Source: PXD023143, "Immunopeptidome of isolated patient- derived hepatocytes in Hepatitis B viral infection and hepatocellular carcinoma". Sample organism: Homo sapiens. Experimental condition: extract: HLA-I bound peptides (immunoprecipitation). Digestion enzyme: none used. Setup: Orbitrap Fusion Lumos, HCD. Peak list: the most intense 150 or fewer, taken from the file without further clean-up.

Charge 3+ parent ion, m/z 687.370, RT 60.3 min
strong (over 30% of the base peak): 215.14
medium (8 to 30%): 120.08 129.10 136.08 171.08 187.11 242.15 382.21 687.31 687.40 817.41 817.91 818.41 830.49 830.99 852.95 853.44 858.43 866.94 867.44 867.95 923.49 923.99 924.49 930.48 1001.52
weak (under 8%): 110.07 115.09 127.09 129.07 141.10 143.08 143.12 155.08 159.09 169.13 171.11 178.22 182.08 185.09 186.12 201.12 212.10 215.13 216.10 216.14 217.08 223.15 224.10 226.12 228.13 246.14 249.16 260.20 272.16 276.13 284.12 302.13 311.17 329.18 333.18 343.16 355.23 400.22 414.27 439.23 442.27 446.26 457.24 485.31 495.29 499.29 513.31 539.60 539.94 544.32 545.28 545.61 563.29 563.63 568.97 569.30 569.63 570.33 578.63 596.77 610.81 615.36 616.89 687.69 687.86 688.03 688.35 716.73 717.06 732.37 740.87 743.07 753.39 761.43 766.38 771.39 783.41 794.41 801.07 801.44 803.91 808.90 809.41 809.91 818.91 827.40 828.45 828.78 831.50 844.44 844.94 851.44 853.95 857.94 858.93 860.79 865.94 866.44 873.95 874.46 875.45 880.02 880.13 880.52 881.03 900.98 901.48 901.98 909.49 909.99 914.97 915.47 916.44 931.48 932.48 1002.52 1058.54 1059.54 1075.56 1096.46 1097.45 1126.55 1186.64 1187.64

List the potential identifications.
TRSKAAWEAGKFGNEVIPV
Certainty: 0.99
Lower-ranked matches: none

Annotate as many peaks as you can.
215.14	y2
866.94	b16^2+
867.44	b16^2+ isotope
923.99	b17^2+ isotope
923.49	b17^2+
120.08	immonium F
817.41	b15^2+
867.95	b16^2+ 2nd isotope
924.49	b17^2+ 2nd isotope
817.91	b15^2+ isotope
1001.52	b9
930.48	b8
818.41	b15^2+ 2nd isotope
858.43	b16-17^2+
216.14	y2 isotope
801.44	b7
615.36	b6
1002.52	b9 isotope
1186.64	b11
931.48	b8 isotope
915.47	b17-17^2+ isotope
858.93	b16-17^2+ isotope
914.97	b17-17^2+
1058.54	b10
159.09	immonium W
1059.54	b10 isotope
808.90	b15-17^2+
818.91	b15^2+ 3rd isotope
794.41	y15^2+
1187.64	b11 isotope
932.48	b8 2nd isotope
809.41	b15-17^2+ isotope
809.91	b15-17^2+ 2nd isotope
857.94	b16-18^2+
544.32	b5
343.16	internal NEV

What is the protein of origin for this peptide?
Acetyl-CoA acetyltransferase, mitochondrial (ACAT1, P24752), residues 220 to 238.

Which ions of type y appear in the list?
y2 and y15.

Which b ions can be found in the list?
b5, b6, b7, b8, b9, b10, b11, b15, b16 and b17.

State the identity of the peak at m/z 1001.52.
m/z 1001.52 is assigned as b9, that is, the first 9 residues (TRSKAAWEA), charge 1+.